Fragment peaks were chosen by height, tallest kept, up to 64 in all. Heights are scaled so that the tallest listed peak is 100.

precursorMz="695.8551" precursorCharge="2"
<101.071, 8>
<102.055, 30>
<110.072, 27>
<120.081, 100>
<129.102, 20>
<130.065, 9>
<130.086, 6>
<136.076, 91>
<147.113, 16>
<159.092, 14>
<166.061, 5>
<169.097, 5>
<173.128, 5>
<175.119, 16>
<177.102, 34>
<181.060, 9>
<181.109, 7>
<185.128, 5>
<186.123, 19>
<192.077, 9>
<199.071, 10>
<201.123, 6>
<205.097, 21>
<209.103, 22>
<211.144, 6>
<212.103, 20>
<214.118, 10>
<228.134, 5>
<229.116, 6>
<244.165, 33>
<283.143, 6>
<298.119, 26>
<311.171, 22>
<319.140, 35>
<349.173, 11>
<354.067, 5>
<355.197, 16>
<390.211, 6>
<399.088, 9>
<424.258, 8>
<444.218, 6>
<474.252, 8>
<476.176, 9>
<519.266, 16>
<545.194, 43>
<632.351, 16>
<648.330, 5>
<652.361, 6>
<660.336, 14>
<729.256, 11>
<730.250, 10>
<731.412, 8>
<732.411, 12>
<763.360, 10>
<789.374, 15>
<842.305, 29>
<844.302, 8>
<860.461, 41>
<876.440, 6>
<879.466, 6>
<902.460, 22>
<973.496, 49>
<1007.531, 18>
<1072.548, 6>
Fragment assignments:
147.113,y1
244.165,y2
474.252,y4
660.336,y5
789.374,y6
902.460,y7
973.496,y8
205.097,b2
319.140,b3
129.102,y1-H2O
130.086,y1-NH3
355.197,y3-H2O
177.102,a2
102.055,immonium E
120.081,immonium F
159.092,immonium W
Suggested sequence: GFNVALEWTEPK (99%)
Modifications: none
Chemical formula: C65H95N15O19
Precursor mass error: +2.0 ppm
Intensity explained: 40%
Cleavage: one end was not made by the enzyme
Order not shown by the fragments: G1-F2, T9-E10

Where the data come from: Taxon: Danio rerio. The study tests how loss of Opa1, the gene behind autosomal optic atrophy, affects mitochondrial proteins in vivo, using zebrafish opa1 crispant larvae. Heads of opa1 crispant and buffer-injected control larvae at about 123 hours post fertilisation were compared by label-free proteomics. Experimental condition: material: larval heads. The proteins were cleaved with trypsin. Analysis was carried out on Q Exactive. Note that fragments of known charge are reported as if singly charged.